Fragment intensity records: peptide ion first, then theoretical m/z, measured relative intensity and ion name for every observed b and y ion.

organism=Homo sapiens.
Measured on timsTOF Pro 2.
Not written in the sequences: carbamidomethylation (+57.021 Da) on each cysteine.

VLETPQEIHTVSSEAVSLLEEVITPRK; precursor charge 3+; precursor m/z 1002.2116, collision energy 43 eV
342.202 50 b3
400.267 76 y3
443.250 83 b4
501.314 97 y4
614.398 100 y5
692.414 78 y12^2+
713.467 15 y6
775.888 36 b14^2+
797.404 50 b7
811.407 72 b15^2+
842.509 67 y7
879.486 48 y16^2+
929.020 73 y17^2+
971.552 39 y8
1047.547 62 b9
1082.063 58 b20^2+
1084.636 22 y9
1104.615 65 y20^2+
1146.584 64 b21^2+
1148.595 61 b10
1169.137 41 y21^2+
1196.118 56 b22^2+
1197.720 26 y10
1281.692 15 y23^2+
1332.216 76 y24^2+
1396.737 52 y25^2+
1429.761 59 b26^2+
1670.932 8 y15

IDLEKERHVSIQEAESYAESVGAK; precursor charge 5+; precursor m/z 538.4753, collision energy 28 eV
218.150 94 y2
275.171 64 y3
374.240 52 y4
461.272 15 y5
590.314 56 y6
661.352 100 y7
789.418 100 b13^2+
889.458 64 b15^2+
1050.024 39 b18^2+

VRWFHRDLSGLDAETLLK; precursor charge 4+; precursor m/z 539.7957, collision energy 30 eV
260.197 14 y2
373.281 23 y3
442.256 22 b3
474.329 52 y4
499.259 47 b7^2+
555.801 30 b8^2+
599.317 17 b9^2+
603.371 22 y5
627.828 100 b10^2+
674.408 14 y6
684.370 29 b11^2+
726.383 15 b5
741.884 27 b12^2+
777.402 34 b13^2+
789.435 48 y7
841.924 19 b14^2+
882.485 22 b6
892.447 2 b15^2+
959.541 24 y9
1046.573 2 y10

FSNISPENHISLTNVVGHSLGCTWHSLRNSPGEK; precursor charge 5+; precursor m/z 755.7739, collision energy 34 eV
349.151 66 b3
462.235 39 b4
513.736 74 b9^2+
549.267 100 b5
570.278 76 b10^2+
777.881 78 b14^2+
871.426 77 y15^2+
900.490 70 y8
914.942 58 y16^2+
987.522 31 y9
1011.982 52 y18^2+
1061.516 56 y19^2+

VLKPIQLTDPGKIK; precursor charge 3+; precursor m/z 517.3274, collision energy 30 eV
213.160 33 b2
329.200 40 y6^2+
340.229 44 b6^2+
379.724 69 y7^2+
388.292 42 y3
436.266 100 y8^2+
438.307 26 b4
445.313 61 y4
500.295 49 y9^2+
542.366 99 y5
551.392 38 b5
553.334 24 b10^2+
605.364 73 y11^2+
657.393 28 y6
669.411 71 y12^2+
679.450 43 b6
725.953 40 y13^2+
758.441 51 y7
792.534 23 b7
871.525 34 y8
999.583 29 y9
1008.609 20 b9
1209.720 31 y11

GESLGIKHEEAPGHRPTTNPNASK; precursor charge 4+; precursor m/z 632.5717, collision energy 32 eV
274.103 49 b3
305.182 34 y3
411.727 68 b8^2+
476.248 40 b9^2+
540.770 100 b10^2+
576.288 57 b11^2+
611.818 49 y11^2+
624.815 61 b12^2+
640.329 30 y12^2+
685.388 43 b7
688.855 56 y13^2+
724.374 75 y14^2+
853.416 77 y16^2+
921.946 84 y17^2+

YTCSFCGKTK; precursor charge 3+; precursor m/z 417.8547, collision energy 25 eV
297.157 41 y5^2+
414.208 73 y7^2+
425.149 29 b3
433.277 28 y4
494.223 100 y8^2+
544.747 56 y9^2+
593.308 38 y5
740.376 49 y6
827.408 41 y7
987.439 44 y8

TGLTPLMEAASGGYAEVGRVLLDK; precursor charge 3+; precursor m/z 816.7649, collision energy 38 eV
373.208 58 b4
583.345 44 b6
660.370 82 y12^2+
714.385 32 b7
767.915 54 y15^2+
800.499 57 y7
867.955 41 y17^2+
914.465 33 b9
931.459 22 b19^2+
933.475 60 y18^2+
985.502 20 b10
990.017 64 y19^2+
1037.536 62 b21^2+
1038.543 100 y20^2+
1089.067 51 y21^2+
1145.609 57 y22^2+
1186.577 34 b13